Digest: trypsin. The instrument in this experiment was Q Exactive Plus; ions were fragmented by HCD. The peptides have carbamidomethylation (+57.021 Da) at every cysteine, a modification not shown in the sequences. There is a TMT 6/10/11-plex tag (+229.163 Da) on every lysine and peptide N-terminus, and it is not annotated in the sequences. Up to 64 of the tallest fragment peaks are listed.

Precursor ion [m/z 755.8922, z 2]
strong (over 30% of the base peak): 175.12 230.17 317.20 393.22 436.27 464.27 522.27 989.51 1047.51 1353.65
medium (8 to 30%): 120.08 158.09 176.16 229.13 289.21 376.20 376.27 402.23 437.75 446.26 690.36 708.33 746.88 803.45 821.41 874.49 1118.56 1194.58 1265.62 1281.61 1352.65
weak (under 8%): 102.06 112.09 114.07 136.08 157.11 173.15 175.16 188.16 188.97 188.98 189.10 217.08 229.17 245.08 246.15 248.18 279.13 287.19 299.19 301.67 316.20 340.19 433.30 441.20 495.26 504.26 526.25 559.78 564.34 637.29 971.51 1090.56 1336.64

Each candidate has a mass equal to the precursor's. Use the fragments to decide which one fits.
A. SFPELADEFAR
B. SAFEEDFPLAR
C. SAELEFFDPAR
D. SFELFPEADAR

Answer: A
The b and y ions that match come to 17 for A, 6 for B, 6 for C and 8 for D.

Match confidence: 0.99
Peaks accounted for:
102.06	imm(E)
112.09	imm(R-NH3)
120.08	imm(F)
157.11	y(1)-H2O
158.09	y(1)-NH3
175.12	y(1)
217.08	DE-CO internal
229.13	y(2)-NH3
230.17	cleaved tag
245.08	DE internal
246.15	y(2)
289.21	a(1)
317.20	b(1)
340.19	PEL internal
376.20	y(3)-NH3
393.22	y(3)
436.27	a(2)
446.26	b(2)-H2O
464.27	b(2)
504.26	y(4)-H2O
522.27	y(4)
526.25	PELAD internal
637.29	y(5)
690.36	b(4)
708.33	y(6)
746.88	prec-H2O^2
803.45	b(5)
821.41	y(7)
874.49	b(6)
989.51	b(7)
1047.51	y(9)
1090.56	a(8)
1118.56	b(8)
1194.58	y(10)
1265.62	b(9)